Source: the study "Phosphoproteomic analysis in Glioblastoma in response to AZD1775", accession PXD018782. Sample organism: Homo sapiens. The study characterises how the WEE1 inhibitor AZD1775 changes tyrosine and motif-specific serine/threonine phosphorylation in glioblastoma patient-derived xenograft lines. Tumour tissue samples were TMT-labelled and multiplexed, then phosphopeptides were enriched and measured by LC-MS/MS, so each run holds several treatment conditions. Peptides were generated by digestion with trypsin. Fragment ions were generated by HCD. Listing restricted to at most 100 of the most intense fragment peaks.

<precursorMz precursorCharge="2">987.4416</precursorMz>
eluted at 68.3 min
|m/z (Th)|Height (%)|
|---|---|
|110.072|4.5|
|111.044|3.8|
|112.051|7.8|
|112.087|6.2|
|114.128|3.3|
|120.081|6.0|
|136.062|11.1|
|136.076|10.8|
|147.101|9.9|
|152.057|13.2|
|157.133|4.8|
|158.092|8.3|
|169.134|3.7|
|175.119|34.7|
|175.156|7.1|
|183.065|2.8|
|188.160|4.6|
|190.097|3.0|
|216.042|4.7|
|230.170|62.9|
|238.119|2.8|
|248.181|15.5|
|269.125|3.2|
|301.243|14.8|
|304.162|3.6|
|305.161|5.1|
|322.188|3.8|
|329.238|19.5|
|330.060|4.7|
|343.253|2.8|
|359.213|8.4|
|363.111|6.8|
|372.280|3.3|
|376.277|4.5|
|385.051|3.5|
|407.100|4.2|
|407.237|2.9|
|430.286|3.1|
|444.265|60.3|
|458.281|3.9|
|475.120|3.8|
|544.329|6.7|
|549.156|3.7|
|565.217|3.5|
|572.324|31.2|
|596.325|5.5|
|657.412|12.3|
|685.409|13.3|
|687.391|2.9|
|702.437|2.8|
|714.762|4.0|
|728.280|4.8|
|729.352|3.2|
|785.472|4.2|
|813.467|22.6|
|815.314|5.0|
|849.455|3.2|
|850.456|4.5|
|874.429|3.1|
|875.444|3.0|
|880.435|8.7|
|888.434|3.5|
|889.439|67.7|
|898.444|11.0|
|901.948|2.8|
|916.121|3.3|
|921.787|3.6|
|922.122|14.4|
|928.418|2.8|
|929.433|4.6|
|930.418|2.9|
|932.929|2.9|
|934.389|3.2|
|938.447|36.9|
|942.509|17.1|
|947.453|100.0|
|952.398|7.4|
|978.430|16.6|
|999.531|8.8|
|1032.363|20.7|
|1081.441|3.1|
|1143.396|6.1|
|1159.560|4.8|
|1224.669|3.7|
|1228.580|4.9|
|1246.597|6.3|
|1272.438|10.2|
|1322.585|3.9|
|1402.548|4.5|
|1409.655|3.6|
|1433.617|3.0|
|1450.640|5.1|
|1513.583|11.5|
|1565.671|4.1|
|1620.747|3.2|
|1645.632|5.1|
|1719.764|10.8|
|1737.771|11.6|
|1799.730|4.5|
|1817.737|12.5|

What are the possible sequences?
[TMT6plex]-VDQLQEGC[Carbamidomethyl]SYY[Phospho]FR
Confidence: high, 99%
Competing matches: none close

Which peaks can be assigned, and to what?
230.170  intact tag
444.265  b2
938.447  parent-H3PO4^2
175.119  y1
572.324  b3
813.467  b5
1032.363  y7
329.238  b1
942.509  b6
978.430  parent-H2O^2
301.243  a1
685.409  b4
657.412  a4
1513.583  y11-NH3
136.076  immonium Y
1272.438  y9-NH3
999.531  b7
158.092  y1-NH3
544.329  a3
1246.597  b9
112.087  immonium R-NH3
1143.396  y8-H2O
120.081  immonium F
305.161  y2-NH3
1645.632  y12
815.314  y5
1228.580  b9-H2O
728.280  y4
1159.560  b8
216.042  immonium Y(ph)
1402.548  y10
785.472  a5
407.100  internal YY[Phospho]
322.188  y2
1409.655  b10
565.217  y3

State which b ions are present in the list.
b1, b2, b3, b4, b5, b6, b7, b8, b9 and b10.

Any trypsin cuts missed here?
No missed cleavages.

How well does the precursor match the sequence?
The m/z calculates to 987.4369, so the error is +4.7 ppm.

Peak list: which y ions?
y1, y2, y3, y4, y5, y7, y10 and y12.